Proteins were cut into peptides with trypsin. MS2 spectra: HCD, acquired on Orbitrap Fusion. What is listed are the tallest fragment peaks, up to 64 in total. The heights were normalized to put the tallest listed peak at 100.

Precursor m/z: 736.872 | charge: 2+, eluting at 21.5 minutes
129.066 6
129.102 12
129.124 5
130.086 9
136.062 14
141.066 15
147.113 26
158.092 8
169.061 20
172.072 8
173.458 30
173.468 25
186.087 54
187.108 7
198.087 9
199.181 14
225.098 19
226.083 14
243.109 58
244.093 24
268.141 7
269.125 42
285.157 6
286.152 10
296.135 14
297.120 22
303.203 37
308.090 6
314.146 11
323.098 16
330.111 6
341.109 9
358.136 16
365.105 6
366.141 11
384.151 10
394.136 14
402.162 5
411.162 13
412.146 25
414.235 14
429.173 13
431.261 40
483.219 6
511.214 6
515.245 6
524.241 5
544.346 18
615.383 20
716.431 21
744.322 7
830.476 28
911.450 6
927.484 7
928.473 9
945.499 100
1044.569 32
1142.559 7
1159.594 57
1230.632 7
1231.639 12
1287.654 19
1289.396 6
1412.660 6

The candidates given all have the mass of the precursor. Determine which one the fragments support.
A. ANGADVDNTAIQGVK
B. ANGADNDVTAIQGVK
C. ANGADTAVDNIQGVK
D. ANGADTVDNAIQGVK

A fits best.

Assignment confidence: 98%
Ion assignments:
- y9+, 945.499
- b3+, 243.109
- y11+, 1159.594
- b2+, 186.087
- y4+, 431.261
- y3+, 303.203
- y10+, 1044.569
- y8+, 830.476
- y1+, 147.113
- b5-NH3+, 412.146
- internal GAD, 244.093
- b4-NH3+, 297.120
- y7+, 716.431
- y6+, 615.383
- b2-NH3+, 169.061
- b3-H2O+, 225.098
- y13+, 1287.654
- y5+, 544.346
- internal NGAD, 358.136
- b3-NH3+, 226.083
- y4-NH3+, 414.235
- b4-H2O+, 296.135
- b5+, 429.173
- b5-H2O+, 411.162
- y1-H2O+, 129.102
- b4+, 314.146
- a4+, 286.152
- y1-NH3+, 130.086
- y9-NH3+, 928.473
- internal NG, 172.072
- a2+, 158.092
- y11-NH3+, 1142.559
- y9-H2O+, 927.484
- y12+, 1230.632
- internal GA, 129.066
- b6-NH3+, 511.214
- internal QGV, 285.157
- internal DNTA, 402.162